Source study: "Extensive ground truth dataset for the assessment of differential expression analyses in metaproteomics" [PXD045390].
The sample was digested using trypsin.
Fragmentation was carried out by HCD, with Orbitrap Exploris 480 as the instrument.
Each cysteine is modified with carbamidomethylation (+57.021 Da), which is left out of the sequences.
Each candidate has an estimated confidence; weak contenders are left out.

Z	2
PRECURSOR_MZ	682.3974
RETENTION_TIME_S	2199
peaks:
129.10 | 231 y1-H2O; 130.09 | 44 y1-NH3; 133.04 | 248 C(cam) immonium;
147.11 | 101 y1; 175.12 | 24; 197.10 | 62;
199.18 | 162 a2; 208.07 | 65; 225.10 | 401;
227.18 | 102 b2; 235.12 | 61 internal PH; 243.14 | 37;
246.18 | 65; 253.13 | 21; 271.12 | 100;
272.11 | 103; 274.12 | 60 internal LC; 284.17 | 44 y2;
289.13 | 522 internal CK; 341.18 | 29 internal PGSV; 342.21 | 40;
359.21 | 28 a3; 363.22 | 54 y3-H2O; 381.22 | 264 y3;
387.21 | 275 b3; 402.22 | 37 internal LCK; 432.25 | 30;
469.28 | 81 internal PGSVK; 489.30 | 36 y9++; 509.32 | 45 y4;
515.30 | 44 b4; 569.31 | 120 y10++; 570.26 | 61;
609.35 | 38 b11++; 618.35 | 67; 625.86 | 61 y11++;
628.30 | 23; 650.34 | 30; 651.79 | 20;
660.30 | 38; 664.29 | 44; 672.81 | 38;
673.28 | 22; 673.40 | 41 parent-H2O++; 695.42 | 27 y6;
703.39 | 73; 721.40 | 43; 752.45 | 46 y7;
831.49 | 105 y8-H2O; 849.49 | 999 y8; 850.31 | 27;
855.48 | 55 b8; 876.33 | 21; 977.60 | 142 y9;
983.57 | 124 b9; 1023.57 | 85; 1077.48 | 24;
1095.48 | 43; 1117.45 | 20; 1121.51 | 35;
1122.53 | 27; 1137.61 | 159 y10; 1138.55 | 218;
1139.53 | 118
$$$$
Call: ILCKPGSVKPHK
Match probability: 99%
Precursor error: -0.2 ppm | Share of listed intensity explained: 68% | Observed mass: 1362.780 Da | Termini: one end was not made by the enzyme